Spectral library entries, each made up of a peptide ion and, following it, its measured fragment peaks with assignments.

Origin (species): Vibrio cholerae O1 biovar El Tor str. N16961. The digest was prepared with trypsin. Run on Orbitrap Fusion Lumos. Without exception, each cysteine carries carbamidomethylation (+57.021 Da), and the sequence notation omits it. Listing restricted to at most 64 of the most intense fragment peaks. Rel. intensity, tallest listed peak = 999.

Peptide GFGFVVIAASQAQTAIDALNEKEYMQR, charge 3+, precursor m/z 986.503
120.081 : 641 (imm. F)
129.103 : 134
136.076 : 330 (imm. Y)
175.119 : 245 (y1)
177.102 : 487 (a2)
205.097 : 394 (b2)
216.098 : 237 (internal SQ)
235.145 : 211
259.145 : 274
262.119 : 711 (b3)
263.143 : 213
279.150 : 147
284.197 : 168 (internal VIA)
287.136 : 176 (internal ASQ)
304.165 : 295 (internal GFV)
307.145 : 265
316.166 : 141
334.177 : 131
358.173 : 214 (internal AASQ)
361.188 : 276
364.155 : 195
381.192 : 652 (a4)
406.215 : 276
409.188 : 397 (b4)
429.203 : 137
434.217 : 141 (y3)
435.241 : 182
463.234 : 254
480.262 : 554 (a5)
505.286 : 129
508.256 : 567 (b5)
562.302 : 161
579.331 : 212 (a6)
582.291 : 209
597.282 : 434 (y4)
607.325 : 263 (b6)
726.321 : 362 (y5)
784.366 : 135
854.422 : 378 (y6)
897.451 : 183
940.962 : 242 (y16(2+))
954.489 : 136
983.461 : 232 (y7)
996.485 : 171 (y17-NH3(2+))
1048.503 : 281 (y18(2+))
1049.007 : 406 (y18(2+)+i)
1084.028 : 313 (y19(2+))
1097.505 : 561 (y8)
1119.552 : 377 (y20(2+))
1120.045 : 590 (y20(2+)+i)
1126.544 : 284
1176.094 : 308 (y21(2+))
1176.588 : 484 (y21(2+)+i)
1210.589 : 414 (y9)
1225.630 : 237 (y22(2+))
1275.653 : 135
1281.627 : 796 (y10)
1283.607 : 127
1346.626 : 219
1396.655 : 999 (y11)
1509.739 : 669 (y12)
1580.782 : 546 (y13)
1681.818 : 389 (y14)
1810.904 : 129
Confidence: almost certain, 99%

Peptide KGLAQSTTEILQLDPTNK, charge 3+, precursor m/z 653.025
101.071 : 120 (imm. Q)
102.055 : 97 (imm. E)
120.081 : 124
129.103 : 238 (y1-H2O)
136.076 : 100
143.118 : 148 (internal GL-CO)
147.113 : 119 (y1)
171.113 : 97 (internal GL)
175.119 : 110
197.129 : 76
199.181 : 67
200.139 : 67
225.123 : 68
228.135 : 78
242.150 : 209 (internal LQ)
261.156 : 170 (y2)
277.086 : 77
287.152 : 91
376.209 : 89
390.168 : 73
399.213 : 77 (y7-H2O(2+))
426.177 : 78
441.245 : 126 (y4-H2O)
442.233 : 87 (y4-NH3)
459.257 : 944 (y4)
498.305 : 70 (b5)
523.263 : 261
540.217 : 67
541.202 : 150
574.284 : 250 (y5)
577.295 : 104
587.353 : 86
636.346 : 276 (y11(2+))
644.366 : 82
644.826 : 586
647.346 : 70 (parent-NH3(3+))
686.381 : 75 (b7)
687.369 : 419 (y6)
690.379 : 80
704.397 : 76
707.883 : 71
717.385 : 72
749.434 : 154
769.418 : 99 (b8-H2O)
787.432 : 122 (b8)
797.419 : 109 (y7-H2O)
798.401 : 309 (y7-NH3)
813.427 : 137
815.428 : 439 (y7)
864.458 : 336
893.468 : 69
898.465 : 117 (b9-H2O)
914.473 : 197
915.474 : 245
916.475 : 999 (b9)
928.513 : 280 (y8)
965.513 : 84
975.489 : 77
992.517 : 310
1001.566 : 70 (a10)
1027.561 : 101
1029.558 : 720 (b10)
1078.586 : 74
1142.644 : 174 (b11)
Confidence: almost certain, 99%

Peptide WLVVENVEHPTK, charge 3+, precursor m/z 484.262
110.072 : 62 (imm. H)
120.081 : 782
129.103 : 123 (y1-H2O)
130.065 : 70
130.087 : 74 (y1-NH3)
131.118 : 257
132.081 : 77
136.076 : 60
147.113 : 187 (y1)
159.092 : 273 (imm. W)
170.060 : 188
171.149 : 193
175.119 : 75
185.165 : 116
191.118 : 292
199.144 : 77
200.144 : 95
201.123 : 64
213.160 : 79
219.113 : 116
225.124 : 174
226.156 : 78
229.119 : 63
242.150 : 301
244.093 : 79
244.166 : 494
255.150 : 203
260.197 : 56
272.176 : 311 (a2)
283.145 : 63
300.172 : 112 (b2)
301.130 : 128
315.203 : 312
345.214 : 199 (y3)
356.195 : 73
357.178 : 82
391.238 : 54
409.221 : 80
412.161 : 65
414.214 : 195
419.733 : 141
428.287 : 110
468.229 : 80 (y8-H2O(2+))
476.766 : 90
482.275 : 81 (y4)
525.246 : 92
526.773 : 74 (y9(2+))
576.306 : 55 (y10(2+))
611.316 : 115 (y5)
614.369 : 147
710.386 : 72 (y6)
711.383 : 82
728.410 : 999
747.409 : 78
748.412 : 234
749.410 : 243
819.449 : 167
820.448 : 199
824.429 : 170 (y7)
839.442 : 367
856.469 : 306
935.461 : 55 (y8-H2O)
953.470 : 240 (y8)
1052.542 : 120 (y9)
Confidence: highly likely, 95%
Could also be: WLVVENVEHTPK - less likely, 5%

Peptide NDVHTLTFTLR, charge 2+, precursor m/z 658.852
101.071 : 47
110.072 : 402 (imm. H)
120.081 : 115 (imm. F)
129.103 : 128
136.076 : 432
143.118 : 48
147.113 : 73
159.092 : 42
171.113 : 62
175.119 : 185 (y1)
176.107 : 38
187.144 : 72 (internal TL-CO)
193.097 : 59
201.088 : 46
202.083 : 68 (a2)
215.139 : 152 (internal TL)
221.090 : 38
221.128 : 44
230.077 : 441 (b2)
231.113 : 51
235.144 : 188
237.135 : 133 (internal VH)
239.114 : 99 (internal HT)
240.136 : 38
243.134 : 61
244.166 : 72
258.109 : 51
258.140 : 39
261.156 : 69
263.139 : 115
276.157 : 43
284.197 : 82
329.146 : 151 (b3)
362.204 : 79
364.151 : 40
375.223 : 39
421.179 : 50
438.211 : 65 (a4)
466.205 : 156 (b4)
485.778 : 396 (y8-H2O(2+))
494.783 : 335 (y8(2+))
535.313 : 168 (y9-H2O(2+))
544.318 : 80 (y9(2+))
549.237 : 40 (b5-H2O)
567.252 : 76 (b5)
582.289 : 206
606.825 : 43
637.369 : 268 (y5)
641.338 : 87
649.850 : 159 (parent-H2O(2+))
650.345 : 175 (parent-NH3(2+))
695.377 : 67
721.306 : 40
750.452 : 448 (y6)
785.328 : 41
796.427 : 82
807.479 : 54
833.494 : 83 (y7-H2O)
851.500 : 999 (y7)
861.487 : 67
886.504 : 55
970.549 : 105 (y8-H2O)
988.559 : 597 (y8)
1087.631 : 56 (y9)
Confidence: almost certain, 99%